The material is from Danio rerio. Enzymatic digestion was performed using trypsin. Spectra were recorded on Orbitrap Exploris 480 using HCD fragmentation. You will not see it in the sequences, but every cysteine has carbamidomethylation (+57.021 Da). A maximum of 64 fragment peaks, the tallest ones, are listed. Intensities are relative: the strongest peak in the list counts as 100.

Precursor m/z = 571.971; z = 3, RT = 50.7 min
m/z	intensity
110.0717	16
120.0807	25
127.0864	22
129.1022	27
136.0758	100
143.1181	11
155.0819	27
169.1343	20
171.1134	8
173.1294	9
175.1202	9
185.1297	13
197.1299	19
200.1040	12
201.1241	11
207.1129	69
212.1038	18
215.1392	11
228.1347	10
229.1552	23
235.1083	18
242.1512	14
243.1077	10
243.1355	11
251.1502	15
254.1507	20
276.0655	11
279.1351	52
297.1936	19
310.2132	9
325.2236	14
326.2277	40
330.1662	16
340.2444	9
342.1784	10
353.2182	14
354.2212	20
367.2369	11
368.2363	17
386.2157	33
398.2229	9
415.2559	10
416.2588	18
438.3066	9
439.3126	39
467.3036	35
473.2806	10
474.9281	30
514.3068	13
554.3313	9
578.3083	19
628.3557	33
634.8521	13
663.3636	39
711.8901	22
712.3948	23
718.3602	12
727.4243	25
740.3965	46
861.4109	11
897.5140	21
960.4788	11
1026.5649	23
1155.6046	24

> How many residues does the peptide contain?
16 amino acid residues.

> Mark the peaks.
136.0758 = Imm-Y, 175.1202 = y1, 207.1129 = a2, 212.1038 = GPG internal, 235.1083 = b2, 386.2157 = y3, 474.9281 = y13^3, 514.3068 = y4, 578.3083 = y10^2, 628.3557 = y5, 634.8521 = y11^2, 663.3636 = y12^2, 711.8901 = y13^2, 712.3948 = y13^2 iso1, 727.4243 = y6, 740.3965 = y14^2, 897.5140 = y8, 1026.5649 = y9, 1155.6046 = y10

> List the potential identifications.
AYGPGLEEGLVNKPNR (prob. 99%)